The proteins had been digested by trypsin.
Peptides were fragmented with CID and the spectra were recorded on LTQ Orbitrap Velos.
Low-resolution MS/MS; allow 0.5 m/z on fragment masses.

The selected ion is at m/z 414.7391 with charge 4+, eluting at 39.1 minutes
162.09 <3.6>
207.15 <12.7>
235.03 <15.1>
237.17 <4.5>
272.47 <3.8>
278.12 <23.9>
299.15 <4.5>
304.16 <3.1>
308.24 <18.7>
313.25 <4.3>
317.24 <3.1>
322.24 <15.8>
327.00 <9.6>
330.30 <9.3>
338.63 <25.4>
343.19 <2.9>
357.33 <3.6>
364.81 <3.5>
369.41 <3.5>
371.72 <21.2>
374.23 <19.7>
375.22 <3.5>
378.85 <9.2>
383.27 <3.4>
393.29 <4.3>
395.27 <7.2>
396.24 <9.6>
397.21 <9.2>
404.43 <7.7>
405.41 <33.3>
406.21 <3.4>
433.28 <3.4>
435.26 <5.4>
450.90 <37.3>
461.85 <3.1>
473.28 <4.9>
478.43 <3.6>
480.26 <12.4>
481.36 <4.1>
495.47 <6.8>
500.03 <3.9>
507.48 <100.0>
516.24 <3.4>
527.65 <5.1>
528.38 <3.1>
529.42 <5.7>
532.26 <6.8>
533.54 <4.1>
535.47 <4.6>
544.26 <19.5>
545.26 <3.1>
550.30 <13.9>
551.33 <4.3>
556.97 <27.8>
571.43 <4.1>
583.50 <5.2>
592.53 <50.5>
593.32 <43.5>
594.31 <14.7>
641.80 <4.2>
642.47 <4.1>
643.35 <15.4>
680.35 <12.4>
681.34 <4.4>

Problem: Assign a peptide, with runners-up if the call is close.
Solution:
- GDKGGEVIDKIAVGGIK, 0.99

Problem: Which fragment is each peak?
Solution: 317.24 is y3 | 322.24 is b7^2+ | 338.63 is y10^3+ | 371.72 is b11^3+ or y11^3+ | 374.23 is y4 | 375.22 is y4 isotope | 378.85 is b8^2+ | 450.90 is y9^2+ | 473.28 is y5 | 507.48 is y10^2+ | 544.26 is y6 or b6 | 556.97 is b11^2+ or y11^2+ | 592.53 is b12^2+ | 643.35 is b7

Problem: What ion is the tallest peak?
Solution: m/z 507.48 is y10^2+: the last 10 residues (IDKIAVGGIK), charge 2+.

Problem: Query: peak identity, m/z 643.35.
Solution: The signal at m/z 643.35 is annotated b7: the first 7 residues (GDKGGEV), charge 1+.